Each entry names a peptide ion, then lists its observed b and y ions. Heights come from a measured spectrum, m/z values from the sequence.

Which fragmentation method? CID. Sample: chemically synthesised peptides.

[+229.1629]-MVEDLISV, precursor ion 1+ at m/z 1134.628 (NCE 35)
361.211	30	b1
460.279	50	b2
589.322	70	b3
704.349	599	b4
817.433	629	b5
930.517	999	b6
1017.549	320	b7

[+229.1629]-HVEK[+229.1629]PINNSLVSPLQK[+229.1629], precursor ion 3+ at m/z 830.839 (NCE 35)
357.739	30	y4^2
367.229	130	b1
376.276	380	y1
401.255	30	y5^2
466.298	120	b2
476.803	290	b4^2
504.334	160	y2
525.329	30	b5^2
581.871	140	b6^2
595.340	250	b3
617.418	110	y3
638.893	260	b7^2
695.914	430	b8^2
714.471	819	y4
721.432	50	y11^2
739.430	779	b9^2
769.959	60	y12^2
795.972	999	b10^2
801.503	979	y5
845.506	989	b11^2
889.022	529	b12^2
900.572	340	y6
937.549	70	b13^2
948.588	340	y13^2
952.598	200	b4
994.091	60	b14^2
1013.656	290	y7
1049.651	10	b5
1058.120	160	b15^2
1062.643	110	y15^2
1100.688	100	y8
1162.735	60	b6
1214.731	50	y9
1276.778	30	b7
1328.774	40	y10
1390.821	10	b8
1477.853	10	b9
1538.910	90	y12
1590.937	10	b10
1690.005	20	b11
1777.037	10	b12

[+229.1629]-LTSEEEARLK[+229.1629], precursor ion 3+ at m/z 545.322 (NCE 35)
323.234	20	y3^2
343.254	60	b1
358.753	999	y4^2
376.276	260	y1
423.274	360	y5^2
444.302	40	b2
487.795	509	y6^2
489.360	280	y2
531.334	60	b3
573.304	170	b8^2
595.833	60	y8^2
629.846	50	b9^2
646.356	240	y9^2
660.377	250	b4
716.498	10	y4
789.419	220	b5
918.462	350	b6
989.499	20	b7

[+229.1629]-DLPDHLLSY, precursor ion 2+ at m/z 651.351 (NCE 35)
269.113	30	y2
345.197	30	b1
382.197	20	y3
404.214	699	b5^2
458.281	30	b2
460.756	999	b6^2
495.281	20	y4
517.298	769	b7^2
560.814	719	b8^2
632.340	40	y5
670.361	120	b4
807.420	170	b5
844.420	20	y7
920.504	120	b6
957.504	30	y8
1033.588	10	b7

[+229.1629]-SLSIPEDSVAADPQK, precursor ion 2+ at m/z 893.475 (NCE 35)
317.202	40	b1
372.224	519	y3
430.286	70	b2
487.251	80	y4
517.318	270	b3
530.251	30	y10^2
558.288	50	y5
629.325	100	y6
630.402	509	b4
678.836	60	y13^2
727.455	20	b5
728.394	60	y7
735.378	30	y14^2
815.426	310	y8
856.498	90	b6
930.453	60	y9
971.525	350	b7
1058.557	70	b8
1059.495	30	y10
1156.548	450	y11
1157.625	270	b9
1228.662	130	b10
1269.632	30	y12
1299.699	160	b11
1356.664	60	y13
1414.726	999	b12
1469.748	30	y14
1639.838	20	b14

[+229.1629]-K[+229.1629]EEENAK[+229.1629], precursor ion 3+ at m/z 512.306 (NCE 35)
188.642	20	y1^2
294.218	40	b1^2
358.739	220	b2^2
376.276	140	y1
410.224	20	y5^2
423.260	200	b3^2
447.313	90	y2
487.782	290	b4^2
544.803	180	b5^2
561.356	190	y3
580.322	100	b6^2
587.428	20	b1
690.398	999	y4
819.441	80	y5
845.513	20	b3
948.484	40	y6
1088.599	10	b5

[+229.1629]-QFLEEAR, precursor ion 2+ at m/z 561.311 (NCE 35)
175.119	60	y1
246.156	529	y2
358.229	120	b1
375.199	140	y3
504.241	30	y4
505.297	130	b2
617.325	60	y5
618.381	180	b3
747.424	410	b4
764.394	180	y6
876.466	999	b5
947.504	150	b6

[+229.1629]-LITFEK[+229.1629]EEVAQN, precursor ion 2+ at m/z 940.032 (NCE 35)
343.254	90	b1
456.338	100	b2
557.386	60	b3
595.881	70	b6^2
660.402	170	b7^2
661.843	40	y9^2
704.454	70	b4
712.367	20	y10^2
724.924	669	b8^2
774.458	829	b9^2
809.976	639	b10^2
833.497	100	b5
874.006	999	b11^2
1046.568	60	y7
1175.611	30	y8
1190.755	40	b6
1319.797	30	b7
1322.679	30	y9
1423.727	50	y10
1448.840	30	b8
1536.811	40	y11
1547.909	40	b9
1618.946	20	b10

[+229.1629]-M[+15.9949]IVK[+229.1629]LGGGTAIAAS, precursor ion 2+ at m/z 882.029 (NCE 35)
377.206	30	b1
490.290	20	b2
587.853	20	y11^2
589.358	40	b3
590.314	20	y7
615.886	20	b8^2
637.388	20	y12^2
647.336	20	y8
666.410	80	b9^2
693.930	30	y13^2
701.928	370	b10^2
704.357	30	y9
758.470	909	b11^2
793.989	619	b12^2
817.441	90	y10
829.507	999	b13^2
946.616	50	b4
1059.700	50	b5
1116.722	20	b6
1173.743	10	b7
1174.699	70	y11
1230.764	10	b8
1273.768	40	y12
1331.812	10	b9
1386.852	30	y13
1515.933	10	b11

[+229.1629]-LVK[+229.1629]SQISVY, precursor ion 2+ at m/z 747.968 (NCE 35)
343.254	50	b1
442.323	40	b2
443.810	30	b4^2
507.839	470	b5^2
564.381	470	b6^2
607.897	999	b7^2
657.431	370	b8^2
799.581	30	b3
886.613	10	b4
1014.671	30	b5
1053.614	50	y7
1127.755	30	b6
1152.683	50	y8
1214.787	10	b7

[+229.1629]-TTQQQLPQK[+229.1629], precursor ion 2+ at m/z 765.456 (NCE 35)
331.218	40	b1
376.276	160	y1
432.266	30	b2
485.798	20	y6^2
504.334	40	y2
560.324	70	b3
600.351	70	y8^2
601.387	999	y3
688.383	150	b4
714.471	190	y4
816.441	380	b5
842.530	70	y5
929.525	679	b6
970.588	60	y6
1026.578	20	b7
1098.647	50	y7
1154.637	80	b8
1199.695	80	y8

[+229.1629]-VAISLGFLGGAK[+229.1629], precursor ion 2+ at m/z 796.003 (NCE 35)
329.239	360	b1
376.276	230	y1
400.276	599	b2
447.313	90	y2
504.334	200	y3
513.360	579	b3
561.356	789	y4
600.392	450	b4
674.440	470	y5
713.476	340	b5
770.497	370	b6
821.508	260	y6
878.530	999	y7
917.566	450	b7
991.614	360	y8
1030.650	410	b8
1078.646	969	y9
1087.671	150	b9
1144.693	100	b10
1191.730	280	y10
1215.730	110	b11
1262.767	539	y11

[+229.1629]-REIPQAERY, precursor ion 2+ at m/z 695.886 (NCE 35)
269.635	20	y4^2
333.664	30	y5^2
338.182	190	y2
363.229	30	b4^2
382.190	10	y6^2
386.271	220	b1
427.258	50	b5^2
438.732	20	y7^2
462.777	40	b6^2
467.225	60	y3
503.254	20	y8^2
515.314	470	b2
527.298	130	b7^2
538.262	50	y4
605.349	999	b8^2
628.398	120	b3
666.321	130	y5
763.373	150	y6
853.509	50	b5
876.457	180	y7
924.546	50	b6
1005.500	190	y8
1053.589	280	b7